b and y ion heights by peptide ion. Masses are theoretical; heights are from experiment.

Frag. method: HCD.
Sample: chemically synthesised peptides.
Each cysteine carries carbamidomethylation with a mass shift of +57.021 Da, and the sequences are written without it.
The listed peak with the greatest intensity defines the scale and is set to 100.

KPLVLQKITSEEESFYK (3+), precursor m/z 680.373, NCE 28
147.113		25 [y1]
226.155		19 [b2]
310.176		25 [y2]
339.239		12 [b3]
340.229		3 [b6^2]
404.276		10 [b7^2]
438.307		32 [b4]
457.245		8 [y3]
460.818		33 [b8^2]
511.342		12 [b9^2]
544.277		19 [y4]
551.392		24 [b5]
554.858		4 [b10^2]
560.246		3 [y9^2]
616.788		3 [y10^2]
619.379		4 [b11^2]
673.319		12 [y5]
679.450		47 [b6]
680.835		52 [y11^2]
683.901		6 [b12^2]
744.864		5 [y12^2]
748.422		4 [b13^2]
791.938		11 [b14^2]
801.406		21 [y13^2]
802.362		26 [y6]
807.545		27 [b7]
850.941		24 [y14^2]
865.472		7 [b15^2]
907.483		30 [y15^2]
920.629		4 [b8]
931.404		20 [y7]
947.004		9 [b16^2]
956.009		79 [y16^2]
1018.436		47 [y8]
1021.677		2 [b9]
1119.484		100 [y9]
1232.568		27 [y10]
1360.663		10 [y11]
1488.722		5 [y12]
1601.806		3 [y13]

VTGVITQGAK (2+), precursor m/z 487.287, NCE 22
147.113		3 [y1]
201.123		88 [b2]
218.150		1 [y2]
258.145		14 [b3]
275.171		4 [y3]
309.184		2 [y6^2]
357.213		23 [b4]
358.719		1 [y7^2]
387.229		3 [y8^2]
403.230		4 [y4]
437.753		26 [y9^2]
470.297		6 [b5]
504.278		24 [y5]
571.345		1 [b6]
617.362		55 [y6]
699.404		1 [b7]
716.430		6 [y7]
756.425		1 [b8]
773.452		100 [y8]
827.462		1 [b9]
874.499		23 [y9]

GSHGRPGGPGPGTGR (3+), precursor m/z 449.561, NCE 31
145.061		3 [b2]
175.119		4 [y1]
244.135		10 [y5^2]
248.125		3 [b5^2]
282.120		5 [b3]
321.172		7 [y7^2]
353.673		4 [b8^2]
390.210		5 [y4]
426.720		3 [y10^2]
430.710		6 [b10^2]
487.262		12 [y5]
495.242		3 [b5]
504.770		4 [y11^2]
507.747		2 [b12^2]
533.281		100 [y12^2]
544.284		11 [y6]
601.810		29 [y13^2]
641.337		2 [y7]
706.338		5 [b8]
852.432		5 [y10]

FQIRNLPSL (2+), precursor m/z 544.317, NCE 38
132.102		16 [y1]
219.134		22 [y2]
273.163		1 [b4^2]
276.134		35 [b2]
316.187		54 [y3]
330.185		8 [b5^2]
386.727		4 [b6^2]
389.218		3 [b3]
429.271		2 [y4]
435.253		1 [b7^2]
545.319		28 [b4]
659.362		100 [b5]
699.415		22 [y6]
772.446		63 [b6]
812.499		45 [y7]
940.557		9 [y8]
956.531		9 [b8]

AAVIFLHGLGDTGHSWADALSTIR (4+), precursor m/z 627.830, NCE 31
143.081		55 [b2]
175.119		10 [y1]
238.645		4 [y4^2]
242.150		38 [b3]
288.203		5 [y2]
295.187		3 [y5^2]
355.234		5 [b4]
389.251		16 [y3]
476.283		73 [y4]
502.302		2 [b5]
589.367		20 [y5]
631.978		45 [y18^3]
657.333		2 [y12^2]
660.404		17 [y6]
669.673		19 [y19^3]
695.367		2 [b14^2]
707.357		6 [b21^3]
707.857		26 [y13^2]
718.696		67 [y20^3]
756.390		100 [y21^3]
775.431		20 [y7]
789.413		67 [y22^3]
793.882		18 [y15^2]
813.092		18 [y23^3]
846.468		26 [y8]
850.424		10 [y16^2]
867.442		2 [b17^2]
878.934		41 [y17^2]
924.955		18 [b18^2]
947.464		33 [y18^2]
960.474		11 [b19^2]
1004.006		8 [y19^2]
1032.547		16 [y9]
1077.540		9 [y20^2]
1119.579		19 [y10]

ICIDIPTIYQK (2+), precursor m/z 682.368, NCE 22
147.113		3 [y1]
274.122		85 [b2]
275.171		4 [y2]
387.206		17 [b3]
438.235		12 [y3]
502.233		38 [b4]
545.811		1 [y9^2]
551.319		2 [y4]
615.317		22 [b5]
625.826		34 [y10^2]
652.366		2 [y5]
712.370		1 [b6]
749.419		100 [y6]
813.417		2 [b7]
862.503		16 [y7]
926.502		4 [b8]
977.530		57 [y8]
1089.565		2 [b9]
1090.614		93 [y9]
1217.623		2 [b10]
1250.645		6 [y10]

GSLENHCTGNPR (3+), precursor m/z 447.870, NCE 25
136.589		1 [y2^2]
145.061		15 [b2]
175.119		1 [y1]
222.122		1 [y4^2]
258.145		2 [b3]
272.172		7 [y2]
352.661		2 [y6^2]
386.215		3 [y3]
387.187		1 [b4]
421.190		17 [y7^2]
443.236		12 [y4]
478.212		42 [y8^2]
535.720		1 [b10^2]
542.733		87 [y9^2]
544.284		10 [y5]
599.275		100 [y10^2]
638.289		1 [b6]
642.791		2 [y11^2]
704.314		13 [y6]
798.320		1 [b7]
841.373		3 [y7]
955.416		1 [y8]
956.389		1 [b9]

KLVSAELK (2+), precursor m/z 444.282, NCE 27
147.113		18 [y1]
242.186		13 [b2]
260.197		40 [y2]
314.687		1 [b6^2]
341.255		6 [b3]
371.229		3 [b7^2]
389.239		4 [y3]
428.287		1 [b4]
460.277		6 [y4]
499.324		2 [b5]
547.309		31 [y5]
628.366		25 [b6]
646.377		100 [y6]
741.451		10 [b7]
759.461		75 [y7]

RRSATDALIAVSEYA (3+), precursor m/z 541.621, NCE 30
253.118		22 [y2]
344.180		6 [b6^2]
436.241		8 [b8^2]
492.783		13 [b9^2]
528.301		47 [b10^2]
577.836		26 [b11^2]
621.352		19 [b12^2]
685.873		100 [b13^2]
767.405		5 [b14^2]

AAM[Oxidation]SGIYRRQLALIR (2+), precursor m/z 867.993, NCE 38
143.081		20 [b2]
175.119		100 [y1]
288.203		13 [y2]
401.287		6 [y3]
472.324		12 [y4]
513.338		8 [y8^2]
585.408		13 [y5]
679.923		21 [y11^2]
713.467		26 [y6]
723.439		16 [y12^2]
869.568		12 [y7]

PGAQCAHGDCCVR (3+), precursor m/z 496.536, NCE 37
155.081		23 [b2]
175.119		19 [y1]
226.119		9 [b3]
274.187		4 [y2]
354.177		8 [b4]
361.656		3 [b7^2]
434.218		5 [y3]
447.680		3 [b9^2]
452.182		42 [y7^2]
487.700		5 [y8^2]
514.208		4 [b5]
567.716		15 [y9^2]
585.245		5 [b6]
594.249		50 [y4]
631.745		3 [y10^2]
667.263		9 [y11^2]
695.774		32 [y12^2]
709.276		15 [y5]
766.297		100 [y6]
903.356		58 [y7]
974.393		27 [y8]
1134.424		22 [y9]

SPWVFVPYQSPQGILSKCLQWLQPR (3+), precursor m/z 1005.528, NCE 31
185.092		12 [b2]
272.172		21 [y2]
371.171		66 [b3]
400.230		12 [y3]
470.240		41 [b4]
513.314		4 [y4]
617.308		38 [b5]
699.394		10 [y5]
714.893		3 [y11^2]
716.377		22 [b6]
827.452		5 [y6]
912.501		19 [y15^2]
940.536		5 [y7]
956.017		15 [y16^2]
1020.046		6 [y17^2]
1100.567		13 [y8]
1101.578		12 [y18^2]
1150.104		100 [y19^2]
1228.662		5 [y9]
1273.173		14 [y21^2]
1315.694		12 [y10]
1322.707		8 [y22^2]
1428.778		7 [y11]
1598.884		5 [y13]
1823.995		4 [y15]

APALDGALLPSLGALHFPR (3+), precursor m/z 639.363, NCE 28
169.097		69 [b2]
175.119		32 [y1]
240.134		83 [b3]
272.172		25 [y2]
278.653		12 [y4^2]
335.195		9 [y5^2]
353.218		93 [b4]
399.224		39 [y7^2]
419.240		25 [y3]
455.767		8 [y8^2]
468.245		49 [b5]
525.267		16 [b6]
556.299		43 [y4]
604.351		93 [y11^2]
660.893		54 [y12^2]
669.383		21 [y5]
696.411		31 [y13^2]
709.388		58 [b8]
724.922		80 [y14^2]
740.420		13 [y6]
782.436		100 [y15^2]
797.442		51 [y7]
822.472		48 [b9]
838.978		47 [y16^2]
874.496		60 [y17^2]
1006.557		30 [b11]
1119.641		27 [b12]
1207.695		17 [y11]

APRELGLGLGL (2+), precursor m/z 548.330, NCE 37
132.102		23 [y1]
189.123		41 [y2]
302.207		3 [y3]
312.677		1 [b6^2]
325.198		3 [b3]
359.229		1 [y4]
397.730		2 [b8^2]
454.241		3 [b4]
482.782		1 [b10^2]
567.325		3 [b5]
624.346		13 [b6]
737.430		17 [b7]
794.452		100 [b8]
907.536		23 [b9]
927.562		1 [y9]
964.557		18 [b10]
1024.615		1 [y10]